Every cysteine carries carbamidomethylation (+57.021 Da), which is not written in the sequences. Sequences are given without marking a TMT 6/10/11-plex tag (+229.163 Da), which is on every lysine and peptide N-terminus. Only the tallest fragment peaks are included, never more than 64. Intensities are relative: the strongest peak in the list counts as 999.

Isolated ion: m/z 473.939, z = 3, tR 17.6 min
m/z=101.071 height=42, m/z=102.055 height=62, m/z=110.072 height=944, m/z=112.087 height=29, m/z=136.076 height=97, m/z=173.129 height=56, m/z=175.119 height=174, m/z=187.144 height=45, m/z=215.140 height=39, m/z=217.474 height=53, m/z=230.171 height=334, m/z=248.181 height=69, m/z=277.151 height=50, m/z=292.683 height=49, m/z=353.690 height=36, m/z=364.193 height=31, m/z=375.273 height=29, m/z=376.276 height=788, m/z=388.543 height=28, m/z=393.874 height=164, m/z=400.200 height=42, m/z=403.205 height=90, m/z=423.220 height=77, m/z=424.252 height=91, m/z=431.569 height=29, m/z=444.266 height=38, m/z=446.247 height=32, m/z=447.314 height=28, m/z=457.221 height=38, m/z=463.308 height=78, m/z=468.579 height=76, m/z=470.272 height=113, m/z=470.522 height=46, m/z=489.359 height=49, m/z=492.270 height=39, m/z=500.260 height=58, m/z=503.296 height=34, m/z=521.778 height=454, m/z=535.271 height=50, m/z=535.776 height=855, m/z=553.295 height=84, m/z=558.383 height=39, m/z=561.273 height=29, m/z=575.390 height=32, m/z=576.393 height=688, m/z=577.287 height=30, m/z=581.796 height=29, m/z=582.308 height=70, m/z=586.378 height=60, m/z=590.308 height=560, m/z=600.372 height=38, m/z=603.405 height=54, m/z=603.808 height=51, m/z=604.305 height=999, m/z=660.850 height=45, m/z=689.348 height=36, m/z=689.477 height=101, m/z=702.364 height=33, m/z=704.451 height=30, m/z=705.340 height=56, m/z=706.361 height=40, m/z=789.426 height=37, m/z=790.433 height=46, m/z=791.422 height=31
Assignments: {"y1": 376.276, "y2": 489.359, "y3": 603.405, "y4": 704.451, "b2": 424.252, "b3": 553.295, "b3(2+)": 277.151, "y3-NH3": 586.378, "b5-H2O(2+)": 400.200, "b6-H2O(2+)": 457.221, "imm(E)": 102.055, "imm(H)": 110.072, "imm(Y)": 136.076, "whole tag": 230.171}
Peptide: GHEYTNIK
Certainty: very high, 99%
Modifications: only the fixed ones; Explained intensity: 31%; Bond coverage: 6 of 7; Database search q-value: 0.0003; Source protein: Tyrosine-protein phosphatase non-receptor type 11 (Ptpn11, P41499); Measured neutral mass: 1418.795 Da

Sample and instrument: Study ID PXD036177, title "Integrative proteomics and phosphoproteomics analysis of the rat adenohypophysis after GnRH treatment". Species sampled: Rattus norvegicus. Sample details: material: adenohypophysis; multiplexed conditions: negative control and GnRH (gonadorelin) treated. The proteins underwent trypsin digestion. The mass spectrometer used was Q Exactive HF, with HCD as the fragmentation method.